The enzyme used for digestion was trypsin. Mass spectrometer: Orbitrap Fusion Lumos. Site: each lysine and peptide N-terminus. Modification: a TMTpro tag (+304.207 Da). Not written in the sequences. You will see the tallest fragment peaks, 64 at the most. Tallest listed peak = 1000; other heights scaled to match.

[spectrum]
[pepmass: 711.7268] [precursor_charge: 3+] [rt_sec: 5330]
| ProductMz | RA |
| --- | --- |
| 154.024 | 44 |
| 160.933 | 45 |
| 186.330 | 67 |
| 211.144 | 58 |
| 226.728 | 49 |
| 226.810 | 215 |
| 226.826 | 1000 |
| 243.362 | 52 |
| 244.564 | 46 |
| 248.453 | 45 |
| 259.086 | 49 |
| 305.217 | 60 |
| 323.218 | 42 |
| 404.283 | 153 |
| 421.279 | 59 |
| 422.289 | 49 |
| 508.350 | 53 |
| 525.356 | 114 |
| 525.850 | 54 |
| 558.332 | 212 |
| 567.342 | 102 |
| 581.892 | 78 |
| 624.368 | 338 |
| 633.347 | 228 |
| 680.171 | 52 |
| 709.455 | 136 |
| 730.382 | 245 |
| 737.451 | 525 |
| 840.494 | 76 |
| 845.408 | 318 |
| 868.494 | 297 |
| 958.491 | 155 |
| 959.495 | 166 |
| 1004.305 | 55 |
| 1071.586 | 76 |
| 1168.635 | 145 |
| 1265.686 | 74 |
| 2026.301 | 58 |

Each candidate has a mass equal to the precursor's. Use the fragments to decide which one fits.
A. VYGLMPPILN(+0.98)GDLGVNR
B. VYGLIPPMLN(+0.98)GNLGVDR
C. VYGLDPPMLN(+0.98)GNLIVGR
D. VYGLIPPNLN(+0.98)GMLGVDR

Best fit: A

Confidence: firm, 99%
Assigned peaks: int. PI 211.144, cleaved tag 305.217, b1 404.283, int. PPIL 421.279, y5 558.332, b2 567.342, b3 624.368, y12 2+ 633.347, a4 709.455, y7 730.382, b4 737.451, a5 840.494, y8 845.408, b5 868.494, y9 958.491, y9 13C 959.495, y10 1071.586, y11 1168.635, y12 1265.686